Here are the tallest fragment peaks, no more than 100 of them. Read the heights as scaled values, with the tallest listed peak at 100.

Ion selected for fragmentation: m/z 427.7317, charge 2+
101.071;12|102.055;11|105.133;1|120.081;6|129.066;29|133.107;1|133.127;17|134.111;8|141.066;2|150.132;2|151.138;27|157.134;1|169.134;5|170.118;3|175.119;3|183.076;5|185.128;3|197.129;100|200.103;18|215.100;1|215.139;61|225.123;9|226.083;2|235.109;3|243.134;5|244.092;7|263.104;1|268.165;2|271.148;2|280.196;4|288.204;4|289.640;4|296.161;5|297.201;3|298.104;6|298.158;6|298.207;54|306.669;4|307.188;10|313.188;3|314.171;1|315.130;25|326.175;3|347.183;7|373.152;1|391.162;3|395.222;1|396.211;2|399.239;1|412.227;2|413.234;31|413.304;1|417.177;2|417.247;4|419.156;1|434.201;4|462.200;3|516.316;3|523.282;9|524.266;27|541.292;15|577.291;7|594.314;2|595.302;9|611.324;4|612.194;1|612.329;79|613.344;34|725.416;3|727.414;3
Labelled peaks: 151.138 = y_1 +K[Label:2H(4)], 298.207 = y_2 +F, 413.234 = y_3 +D, 541.292 = y_4 +Q, 271.148 = y_4 2+, 612.329 = y_5 +A, 306.669 = y_5 2+, 725.416 = y_6 +I, 243.134 = b_2 +EI, 314.171 = b_3 +A, 133.127 = y_1-H2O, 134.111 = y_1-NH3, 280.196 = y_2-H2O, 395.222 = y_3-H2O, 396.211 = y_3-NH3, 523.282 = y_4-H2O, 524.266 = y_4-NH3, 594.314 = y_5-H2O, 595.302 = y_5-NH3, 298.158 = y_5-NH3 2+, 225.123 = b_2-H2O, 296.161 = b_3-H2O, 102.055 = a_1, 215.139 = a_2, 157.134 = int. IA-CO, 185.128 = int. IA, 200.103 = int. AQ, 235.109 = int. DF-CO, 244.092 = int. QD, 263.104 = int. DF, 313.188 = int. IAQ, 315.130 = int. AQD, 391.162 = int. QDF, 462.200 = int. AQDF, 101.071 = imm. Q, 120.081 = imm. F
Ranked matches:
  EIAQDFK[Label:2H(4)] [0.99]
PTMs: a SILAC label on K7
Error: +0.6 ppm
Intensity explained: 65%
Cleavages seen: 6 of 6
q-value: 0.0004
Order taken from the database: none

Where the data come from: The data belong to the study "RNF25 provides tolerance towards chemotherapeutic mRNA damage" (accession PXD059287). The sample is from Homo sapiens. Cleaved with trypsin. The spectra come from Q Exactive Plus, and fragmentation was by HCD.